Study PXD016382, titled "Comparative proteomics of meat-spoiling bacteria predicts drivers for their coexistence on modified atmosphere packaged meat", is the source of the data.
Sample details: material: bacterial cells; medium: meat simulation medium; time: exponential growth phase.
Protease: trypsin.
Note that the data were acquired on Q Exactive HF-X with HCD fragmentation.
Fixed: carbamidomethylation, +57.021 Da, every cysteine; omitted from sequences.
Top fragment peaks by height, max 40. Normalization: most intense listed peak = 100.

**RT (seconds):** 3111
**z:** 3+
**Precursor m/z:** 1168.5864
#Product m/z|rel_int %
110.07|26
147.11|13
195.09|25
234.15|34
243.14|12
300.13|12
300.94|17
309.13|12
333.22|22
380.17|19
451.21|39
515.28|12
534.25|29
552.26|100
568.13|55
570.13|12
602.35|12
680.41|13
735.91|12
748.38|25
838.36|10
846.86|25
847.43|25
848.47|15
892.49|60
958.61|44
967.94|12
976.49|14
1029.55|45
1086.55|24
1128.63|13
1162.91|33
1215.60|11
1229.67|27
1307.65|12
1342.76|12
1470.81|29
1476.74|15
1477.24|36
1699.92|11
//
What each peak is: 110.07 = imm(H) | 147.11 = y1 | 195.09 = b2 | 234.15 = y2 | 243.14 = int(EI) | 309.13 = b3 | 333.22 = y3 | 380.17 = b4 | 451.21 = b5 | 515.28 = y9^2+ | 534.25 = b6-H2O | 552.26 = b6 | 680.41 = y6 | 735.91 = y14^2+ | 748.38 = b8 | 838.36 = b16-NH3^2+ | 846.86 = b16^2+ | 892.49 = y8 | 967.94 = b18^2+ | 976.49 = b10 | 1029.55 = y9 | 1128.63 = y10 | 1162.91 = parent-NH3^3+ | 1229.67 = y11 | 1342.76 = y12 | 1470.81 = y14 | 1476.74 = y27^2+ | 1477.24 = y27^2+ M+1
Proposed peptide: HGNAATPVVEEDDNNEIEVGALTVHPDAYIVSK (0.99)
Chemical formula: C151H235N41O55
Error: +14.9 ppm
Matched intensity: 75%
Bond coverage: 19 of 32
From protein: Transcriptional regulatory protein WalR (yycF, A0AAW9JW43)
Protein positions: 119-151
Organism: Carnobacterium maltaromaticum
Precursor neutral mass: 3502.737 Da